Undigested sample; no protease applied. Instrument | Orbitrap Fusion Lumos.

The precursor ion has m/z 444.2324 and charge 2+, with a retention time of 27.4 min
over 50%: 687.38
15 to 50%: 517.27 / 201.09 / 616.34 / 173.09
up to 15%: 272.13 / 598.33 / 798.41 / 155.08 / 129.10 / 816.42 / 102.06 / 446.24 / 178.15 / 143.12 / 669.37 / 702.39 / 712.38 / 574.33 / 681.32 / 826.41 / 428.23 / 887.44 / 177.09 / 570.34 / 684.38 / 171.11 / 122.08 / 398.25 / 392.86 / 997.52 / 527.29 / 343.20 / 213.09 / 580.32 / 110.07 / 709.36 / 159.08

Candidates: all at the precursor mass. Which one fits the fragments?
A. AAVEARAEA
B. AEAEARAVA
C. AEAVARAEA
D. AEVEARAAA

Selected: C, AEAVARAEA. Count of matched b and y ions: 6 for A, 6 for B, 10 for C and 4 for D.

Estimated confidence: very high, 99%
Fragment ions: y4 446.24; y5 517.27; y6 616.34; y7 687.38; y8 816.42; b2 201.09; b3 272.13; b6 598.33; b7 669.37; b8 798.41; y4-H2O 428.23; b6-H2O 580.32; a2 173.09; a6 570.34; internal AV-CO 143.12; internal AV 171.11; internal AVAR 398.25; immonium E 102.06